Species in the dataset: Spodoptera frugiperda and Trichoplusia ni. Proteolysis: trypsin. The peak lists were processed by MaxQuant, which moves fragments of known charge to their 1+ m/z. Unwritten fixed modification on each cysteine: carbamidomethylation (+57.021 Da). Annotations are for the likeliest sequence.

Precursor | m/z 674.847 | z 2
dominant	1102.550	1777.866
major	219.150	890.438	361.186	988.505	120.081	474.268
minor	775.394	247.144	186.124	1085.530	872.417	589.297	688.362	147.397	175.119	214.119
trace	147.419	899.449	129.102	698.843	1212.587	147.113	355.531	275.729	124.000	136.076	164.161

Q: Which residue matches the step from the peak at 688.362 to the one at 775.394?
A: For a gap of 87.032, the match is serine (S), with residue mass 87.032.

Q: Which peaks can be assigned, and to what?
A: 175.119 = y(1) +R; 474.268 = y(4) +GLE; 589.297 = y(5) +D; 688.362 = y(6) +V; 775.394 = y(7) +S; 988.505 = y(9) +VN; 1102.550 = y(10) +N; 247.144 = b(2) +FV; 361.186 = b(3) +N; 872.417 = y(8)-NH3; 1085.530 = y(10)-NH3; 219.150 = a(2); 186.124 = internal VN-CO; 214.119 = internal VN; 120.081 = imm(F)

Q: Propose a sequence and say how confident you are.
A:
1. FVNVNSVDGLER (confidence 99%)

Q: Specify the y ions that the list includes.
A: y1, y4, y5, y6, y7, y9 and y10.

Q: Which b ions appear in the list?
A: b2 and b3.

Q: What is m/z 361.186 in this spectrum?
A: The peak at m/z 361.186 is assigned to b(3), which represents the first 3 residues (FVN), charge 1+.

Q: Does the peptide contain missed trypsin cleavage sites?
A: None were missed.